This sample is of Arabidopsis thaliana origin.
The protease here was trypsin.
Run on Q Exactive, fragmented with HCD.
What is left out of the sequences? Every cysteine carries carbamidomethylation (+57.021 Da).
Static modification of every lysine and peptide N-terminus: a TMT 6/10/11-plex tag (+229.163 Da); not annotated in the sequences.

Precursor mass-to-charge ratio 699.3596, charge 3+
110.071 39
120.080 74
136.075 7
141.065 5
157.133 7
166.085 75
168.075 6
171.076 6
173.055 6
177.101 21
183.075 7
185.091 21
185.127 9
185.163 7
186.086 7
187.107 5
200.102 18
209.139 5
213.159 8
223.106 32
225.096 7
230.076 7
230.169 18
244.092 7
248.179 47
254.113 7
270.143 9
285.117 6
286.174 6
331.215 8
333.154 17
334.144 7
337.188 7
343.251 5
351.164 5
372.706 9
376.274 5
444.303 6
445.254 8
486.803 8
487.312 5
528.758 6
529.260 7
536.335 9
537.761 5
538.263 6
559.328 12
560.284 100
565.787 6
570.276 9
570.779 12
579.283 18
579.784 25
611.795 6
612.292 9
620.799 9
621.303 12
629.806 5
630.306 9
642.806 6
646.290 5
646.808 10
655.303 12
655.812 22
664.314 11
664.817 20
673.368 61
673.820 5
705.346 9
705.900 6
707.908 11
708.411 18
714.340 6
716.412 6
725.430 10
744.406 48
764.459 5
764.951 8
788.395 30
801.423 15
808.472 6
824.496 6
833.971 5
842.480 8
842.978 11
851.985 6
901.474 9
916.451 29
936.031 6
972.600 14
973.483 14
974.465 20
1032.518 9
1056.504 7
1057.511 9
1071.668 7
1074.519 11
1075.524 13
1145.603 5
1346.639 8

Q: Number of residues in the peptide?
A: 19 residues in total.

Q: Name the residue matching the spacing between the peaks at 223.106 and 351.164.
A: Gap of 128.058 observed, consistent with residue mass 128.059 for glutamine (Q).

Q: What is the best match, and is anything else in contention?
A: TNDLAGDGTTTSVVLAQGF
P(correct): 0.99
Close rivals: none

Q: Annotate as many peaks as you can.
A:
F immonium 120.08
y1 166.09
y2 223.11
int. GDG 230.08
cleaved tag 230.17
int. AGD 244.09
int. SVV 286.17
b1 331.22
y3-H2O 333.15
y3 351.16
b2 445.25
b3 560.28
b4 673.37
a5 716.41
b5 744.41
b6 801.42
b7 916.45
b9-H2O 1056.50
b9-H2O M+1 1057.51
b9 1074.52
b9 M+1 1075.52

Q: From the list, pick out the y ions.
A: y1, y2 and y3.